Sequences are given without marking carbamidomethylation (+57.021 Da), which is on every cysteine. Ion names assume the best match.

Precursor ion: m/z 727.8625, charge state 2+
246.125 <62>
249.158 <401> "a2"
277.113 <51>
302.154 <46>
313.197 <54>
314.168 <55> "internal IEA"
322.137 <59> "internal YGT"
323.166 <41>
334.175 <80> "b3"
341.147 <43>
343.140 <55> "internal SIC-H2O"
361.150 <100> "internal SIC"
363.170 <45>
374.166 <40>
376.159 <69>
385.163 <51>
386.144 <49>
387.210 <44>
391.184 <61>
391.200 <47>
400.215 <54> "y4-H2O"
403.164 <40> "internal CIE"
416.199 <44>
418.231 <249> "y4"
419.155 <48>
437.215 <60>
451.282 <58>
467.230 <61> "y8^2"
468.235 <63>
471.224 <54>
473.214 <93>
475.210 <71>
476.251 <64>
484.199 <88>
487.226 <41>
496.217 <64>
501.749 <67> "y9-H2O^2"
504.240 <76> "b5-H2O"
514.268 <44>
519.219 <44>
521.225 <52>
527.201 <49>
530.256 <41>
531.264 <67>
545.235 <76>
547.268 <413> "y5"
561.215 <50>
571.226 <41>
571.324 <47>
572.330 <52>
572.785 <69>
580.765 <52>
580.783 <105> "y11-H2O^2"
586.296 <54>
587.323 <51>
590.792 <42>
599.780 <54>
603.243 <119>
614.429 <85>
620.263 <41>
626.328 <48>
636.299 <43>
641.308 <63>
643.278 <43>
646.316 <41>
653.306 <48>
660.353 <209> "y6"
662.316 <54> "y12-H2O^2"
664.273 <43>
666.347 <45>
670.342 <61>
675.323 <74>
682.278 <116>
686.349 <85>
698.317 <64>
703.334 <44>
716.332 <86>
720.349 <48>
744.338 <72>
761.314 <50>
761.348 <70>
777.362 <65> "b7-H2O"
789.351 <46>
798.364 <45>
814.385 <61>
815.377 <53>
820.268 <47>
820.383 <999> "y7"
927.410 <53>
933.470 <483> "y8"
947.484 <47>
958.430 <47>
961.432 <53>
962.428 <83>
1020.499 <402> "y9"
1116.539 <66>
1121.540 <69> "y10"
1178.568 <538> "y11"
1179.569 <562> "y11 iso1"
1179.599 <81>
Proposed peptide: IYGTSICIEAEAK
Confidence: almost certain
Other possibilities: none close
Theoretical neutral mass: 1453.7123 Da
Precursor mass error: -1.3 ppm
Share of listed intensity explained: 54%
Cleavages seen: 8 of 12
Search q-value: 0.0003
From protein: Vitellogenin 3, phosvitinless (vtg3, A0A6P6KWK8)
Order not fixed by the main ion series: I1-Y2, A10-K13

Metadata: Protease used: trypsin. Note that the instrument was timsTOF Pro.